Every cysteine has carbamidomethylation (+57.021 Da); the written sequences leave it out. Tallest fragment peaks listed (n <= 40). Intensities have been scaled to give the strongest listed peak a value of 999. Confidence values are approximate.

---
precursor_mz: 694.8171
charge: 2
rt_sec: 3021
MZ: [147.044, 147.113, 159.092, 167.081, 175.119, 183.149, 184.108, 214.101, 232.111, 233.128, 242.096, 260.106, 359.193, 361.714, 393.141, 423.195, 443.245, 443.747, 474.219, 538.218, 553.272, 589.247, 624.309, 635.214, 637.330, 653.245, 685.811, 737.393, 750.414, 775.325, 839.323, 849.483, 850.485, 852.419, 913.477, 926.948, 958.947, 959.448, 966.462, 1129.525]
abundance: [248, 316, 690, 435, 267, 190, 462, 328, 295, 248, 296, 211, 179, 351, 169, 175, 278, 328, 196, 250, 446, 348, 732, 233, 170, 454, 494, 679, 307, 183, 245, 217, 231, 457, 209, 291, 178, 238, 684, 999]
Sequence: QMYNDLASQYR, confident
Elemental formula: C59H89N17O20S | Calculated mass: 1387.6190 Da | Mass error: +0.4 ppm | Cleavages seen: 7 of 10 | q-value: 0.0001
Peak labels: 175.12 is y1, 553.27 is y4, 624.31 is y5, 737.39 is y6, 852.42 is y7, 966.46 is y8, 1129.53 is y9, 260.11 is b2, 242.10 is b2-H2O, 635.21 is b5-NH3, 232.11 is a2, 685.81 is p-H2O²⁺, 393.14 is int. YND

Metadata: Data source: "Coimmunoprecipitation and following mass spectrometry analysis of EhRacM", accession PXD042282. The sample comes from Entamoeba histolytica HM-1:IMSS. Sample conditions: strain: HM-1:IMSS; material: trophozoites; genotype: empty vector (pEhEx-HA mock); treatment: DSP crosslinking; medium: BIS medium; extract: anti-HA co-immunoprecipitation eluate. Digestion protease: trypsin. What were the spectra measured on? Orbitrap Fusion Lumos.